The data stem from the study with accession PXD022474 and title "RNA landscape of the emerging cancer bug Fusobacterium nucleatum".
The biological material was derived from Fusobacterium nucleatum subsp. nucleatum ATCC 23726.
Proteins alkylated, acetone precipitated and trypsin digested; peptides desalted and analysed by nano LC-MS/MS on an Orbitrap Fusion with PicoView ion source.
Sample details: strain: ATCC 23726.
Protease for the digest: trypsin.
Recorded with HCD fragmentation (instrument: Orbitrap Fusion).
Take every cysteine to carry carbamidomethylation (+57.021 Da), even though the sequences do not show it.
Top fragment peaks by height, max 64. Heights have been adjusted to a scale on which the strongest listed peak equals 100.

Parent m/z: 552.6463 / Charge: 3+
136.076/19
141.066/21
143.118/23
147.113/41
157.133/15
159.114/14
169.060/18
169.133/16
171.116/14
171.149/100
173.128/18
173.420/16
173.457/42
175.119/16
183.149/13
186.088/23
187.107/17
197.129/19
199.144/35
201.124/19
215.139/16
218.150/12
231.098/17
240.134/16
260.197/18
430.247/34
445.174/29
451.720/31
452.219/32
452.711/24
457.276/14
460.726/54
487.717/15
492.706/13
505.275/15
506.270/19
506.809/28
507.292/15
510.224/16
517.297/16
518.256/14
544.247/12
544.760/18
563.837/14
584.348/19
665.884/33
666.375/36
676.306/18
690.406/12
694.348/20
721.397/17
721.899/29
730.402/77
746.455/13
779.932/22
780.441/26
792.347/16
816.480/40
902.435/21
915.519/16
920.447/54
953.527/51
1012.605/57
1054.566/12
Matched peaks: 147.113 (y1+), 159.114 (y3++), 187.107 (b2+), 201.124 (y2-NH3+), 218.150 (y2+), 506.809 (y9++), 563.837 (y10++), 816.480 (y7+), 1012.605 (y9+)
Peptide candidates: {"VSLTENPVEEIKVAK": "99%"}
Modifications: none; Molecular formula: C73H126N18O25; Error: +1.8 ppm; Bonds covered: 7 of 14; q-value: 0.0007; Protein: 4-hydroxy-3-methylbut-2-en-1-yl diphosphate synthase (flavodoxin) (ispG, Q8RG40); Species: Fusobacterium nucleatum; Residues whose order the peaks leave open: V1-S2, L3-E5, P7-V8, E9-K12